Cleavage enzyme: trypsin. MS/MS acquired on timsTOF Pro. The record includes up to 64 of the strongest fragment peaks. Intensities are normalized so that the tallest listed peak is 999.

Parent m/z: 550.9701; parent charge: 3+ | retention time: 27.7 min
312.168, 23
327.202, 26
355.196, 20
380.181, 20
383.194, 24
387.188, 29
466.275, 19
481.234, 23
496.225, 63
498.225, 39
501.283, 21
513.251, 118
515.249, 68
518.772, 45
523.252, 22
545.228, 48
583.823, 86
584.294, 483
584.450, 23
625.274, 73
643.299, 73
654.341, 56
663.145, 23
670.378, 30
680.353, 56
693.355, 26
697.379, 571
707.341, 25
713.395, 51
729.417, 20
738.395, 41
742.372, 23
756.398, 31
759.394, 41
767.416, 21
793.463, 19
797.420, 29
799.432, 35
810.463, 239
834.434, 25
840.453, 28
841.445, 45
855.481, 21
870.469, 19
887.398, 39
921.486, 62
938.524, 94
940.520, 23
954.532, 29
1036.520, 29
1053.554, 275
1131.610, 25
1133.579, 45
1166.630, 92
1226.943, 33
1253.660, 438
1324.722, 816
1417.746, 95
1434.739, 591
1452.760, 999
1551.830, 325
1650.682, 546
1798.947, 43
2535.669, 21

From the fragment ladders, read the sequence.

Since the precursor at m/z 550.9701 has charge 3+, its neutral mass is 1649.888 Da.

y series from the C-terminal end, starting value H2O + H+ (19.018):
y? 513.251: +494.233 = an unassigned stretch
y? 584.294: +71.043 = A
y? 697.379: +113.085 = L/I
y? 810.463: +113.084 = L/I
y? 938.524: +128.061 = Q
y? 1053.554: +115.030 = D
y? 1166.630: +113.076 = L/I
y? 1253.660: +87.030 = S
y? 1452.760: +199.100 = possibly A + Q
y? 1551.830: +99.070 = V
Gap from the last y ion to MH+: 99.07 = V

b ladder as read from the N-terminus, with a proton (1.007) as the base:
b? 327.202: +326.195 = an unassigned stretch
b? 713.395: +386.193 = an unassigned stretch
b? 841.445: +128.050 = Q
b? 954.532: +113.087 = L/I

From b 327.202, y 1452.760 and the neutral mass: 128.06 = Q
From b 327.202, y 1253.660 and the neutral mass: 71.04 = A

Partial sequence: VVQASLDQLLA<494.233>. Leu and Ile weigh the same, so both are written L.

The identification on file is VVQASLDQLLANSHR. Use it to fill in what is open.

494.233: NSHR, 494.235 by calculation
The whole peptide comes to 1649.885 Da, against 1649.888 measured.

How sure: 99%
Peaks accounted for: y4 (513.251) | y5 (584.294) | y6 (697.379) | y7 (810.463) | y8 (938.524) | y9 (1053.554) | y10 (1166.630) | y10++ (583.823) | y11 (1253.660) | y12 (1324.722) | y13 (1452.760) | y14 (1551.830) | b3 (327.202) | b7 (713.395) | b8 (841.445) | b9 (954.532) | y4-NH3 (496.225) | y6-NH3 (680.353) | y8-NH3 (921.486) | y9-NH3 (1036.520) | y9-NH3++ (518.772) | y12-NH3++ (654.341) | y13-H2O (1434.739) | y14-H2O++ (767.416) | int(ASLD) (387.188)